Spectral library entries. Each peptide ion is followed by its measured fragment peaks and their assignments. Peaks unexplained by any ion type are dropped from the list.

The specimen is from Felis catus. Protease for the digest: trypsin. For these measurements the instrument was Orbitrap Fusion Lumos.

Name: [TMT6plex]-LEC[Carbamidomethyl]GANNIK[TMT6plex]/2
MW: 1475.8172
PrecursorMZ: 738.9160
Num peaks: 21
230.169 100 intact tag
315.258 17 a1
343.253 33 b1
376.275 53 y1
444.301 10 a2
472.296 32 b2
489.359 18 y2
603.401 16 y3
604.328 10 a3
632.326 17 b3
689.346 15 b4
700.416 8 y4-NH3
717.443 14 y4
730.401 48 parent-NH3++
760.385 18 b5
845.502 22 y6
874.430 15 b6
988.473 45 b7
1005.532 33 y7
1101.552 21 b8
1134.573 32 y8
Match confidence: 0.99

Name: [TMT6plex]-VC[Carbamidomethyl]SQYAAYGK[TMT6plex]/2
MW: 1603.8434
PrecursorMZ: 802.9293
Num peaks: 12
230.169 100 intact tag
301.242 32 a1
329.237 46 b1
376.275 13 y1
433.294 31 y2
489.266 21 b2
596.355 16 y3
667.393 15 y4
704.357 18 b4
867.411 14 b5
1009.488 20 b7
1010.490 26 b7 iso1
Match confidence: 0.99

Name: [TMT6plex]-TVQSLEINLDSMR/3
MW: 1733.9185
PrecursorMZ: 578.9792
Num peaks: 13
102.055 32 imm. E
175.118 27 y1
230.169 69 intact tag
393.190 26 y3
430.285 28 b2
558.344 45 b3
621.301 26 y5
627.364 37 b4-H2O
645.375 100 b4
735.344 61 y6
758.458 27 b5
848.426 37 y7
977.471 27 y8
Match confidence: 0.99